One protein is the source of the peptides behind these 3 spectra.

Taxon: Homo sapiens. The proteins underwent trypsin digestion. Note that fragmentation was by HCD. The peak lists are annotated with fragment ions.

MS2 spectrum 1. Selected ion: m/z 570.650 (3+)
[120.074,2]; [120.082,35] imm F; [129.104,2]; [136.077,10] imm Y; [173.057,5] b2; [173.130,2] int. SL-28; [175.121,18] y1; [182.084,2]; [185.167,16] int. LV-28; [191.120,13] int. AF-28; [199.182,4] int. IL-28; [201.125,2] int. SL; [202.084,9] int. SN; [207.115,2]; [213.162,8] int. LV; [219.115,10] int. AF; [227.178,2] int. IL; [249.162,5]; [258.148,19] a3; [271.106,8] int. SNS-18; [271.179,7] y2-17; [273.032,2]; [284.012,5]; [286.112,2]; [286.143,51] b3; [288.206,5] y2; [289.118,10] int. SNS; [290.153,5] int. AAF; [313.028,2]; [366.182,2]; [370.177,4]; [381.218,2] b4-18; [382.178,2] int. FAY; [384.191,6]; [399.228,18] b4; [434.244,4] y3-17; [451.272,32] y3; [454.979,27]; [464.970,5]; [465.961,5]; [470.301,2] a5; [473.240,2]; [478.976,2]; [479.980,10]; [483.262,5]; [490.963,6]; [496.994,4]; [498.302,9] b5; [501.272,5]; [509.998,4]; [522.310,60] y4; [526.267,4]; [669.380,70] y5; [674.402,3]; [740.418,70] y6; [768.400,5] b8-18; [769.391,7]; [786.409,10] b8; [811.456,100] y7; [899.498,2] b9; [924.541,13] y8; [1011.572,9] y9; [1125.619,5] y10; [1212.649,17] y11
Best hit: DGILVSNSLAAFAYIR
Confidence in the match: firm, 99%

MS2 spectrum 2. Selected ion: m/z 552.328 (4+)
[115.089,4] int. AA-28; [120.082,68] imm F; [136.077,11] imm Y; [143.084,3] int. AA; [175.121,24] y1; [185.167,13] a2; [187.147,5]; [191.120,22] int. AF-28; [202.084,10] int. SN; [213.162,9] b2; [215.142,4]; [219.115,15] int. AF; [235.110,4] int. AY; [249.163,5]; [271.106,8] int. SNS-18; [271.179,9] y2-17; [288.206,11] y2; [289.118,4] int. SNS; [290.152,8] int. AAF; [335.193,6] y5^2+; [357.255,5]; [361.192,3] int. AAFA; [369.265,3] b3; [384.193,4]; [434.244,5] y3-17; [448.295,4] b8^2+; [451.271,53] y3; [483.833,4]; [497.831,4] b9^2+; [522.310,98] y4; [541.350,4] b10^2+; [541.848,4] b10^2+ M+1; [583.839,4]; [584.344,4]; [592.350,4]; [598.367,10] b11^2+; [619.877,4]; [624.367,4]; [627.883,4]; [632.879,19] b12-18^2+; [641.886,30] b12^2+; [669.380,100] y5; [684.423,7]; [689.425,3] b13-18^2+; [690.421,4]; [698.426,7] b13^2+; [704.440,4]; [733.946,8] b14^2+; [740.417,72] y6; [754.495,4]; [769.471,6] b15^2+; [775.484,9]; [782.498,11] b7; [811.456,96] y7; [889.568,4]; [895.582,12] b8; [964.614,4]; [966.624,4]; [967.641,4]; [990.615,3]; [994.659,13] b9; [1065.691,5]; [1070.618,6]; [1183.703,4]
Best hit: VLRKDGILVSNSLAAFAYIR
Confidence in the match: firm, 99%

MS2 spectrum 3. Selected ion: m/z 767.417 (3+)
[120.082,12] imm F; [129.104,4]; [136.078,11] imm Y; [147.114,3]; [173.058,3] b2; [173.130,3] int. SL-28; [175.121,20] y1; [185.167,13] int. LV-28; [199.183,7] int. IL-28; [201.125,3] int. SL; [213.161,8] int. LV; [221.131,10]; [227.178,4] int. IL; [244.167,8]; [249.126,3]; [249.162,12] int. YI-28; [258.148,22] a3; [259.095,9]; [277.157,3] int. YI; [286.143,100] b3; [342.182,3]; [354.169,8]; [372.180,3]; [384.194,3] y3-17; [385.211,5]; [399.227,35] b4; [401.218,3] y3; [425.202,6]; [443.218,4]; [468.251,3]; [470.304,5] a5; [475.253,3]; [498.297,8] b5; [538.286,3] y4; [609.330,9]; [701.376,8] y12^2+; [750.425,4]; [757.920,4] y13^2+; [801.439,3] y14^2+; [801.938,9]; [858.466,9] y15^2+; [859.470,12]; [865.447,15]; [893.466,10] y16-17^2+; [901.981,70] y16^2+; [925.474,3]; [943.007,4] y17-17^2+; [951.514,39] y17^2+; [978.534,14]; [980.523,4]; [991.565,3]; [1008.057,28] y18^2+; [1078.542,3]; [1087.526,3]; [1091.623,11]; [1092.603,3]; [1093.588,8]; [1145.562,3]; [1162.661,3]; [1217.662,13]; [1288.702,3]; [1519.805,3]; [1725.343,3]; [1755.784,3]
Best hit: DGILVSNSLAAFAYIRAHPER
Confidence in the match: firm, 99%

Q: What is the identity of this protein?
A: Protein eva-1 homolog C (EVA1C, P58658).

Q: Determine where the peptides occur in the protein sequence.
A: VLRKDGILVSNSLAAFAYIR (297-316), DGILVSNSLAAFAYIR (301-316), DGILVSNSLAAFAYIRAHPER (301-321).

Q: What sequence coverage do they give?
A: Coverage = 25/441 residues = 6%.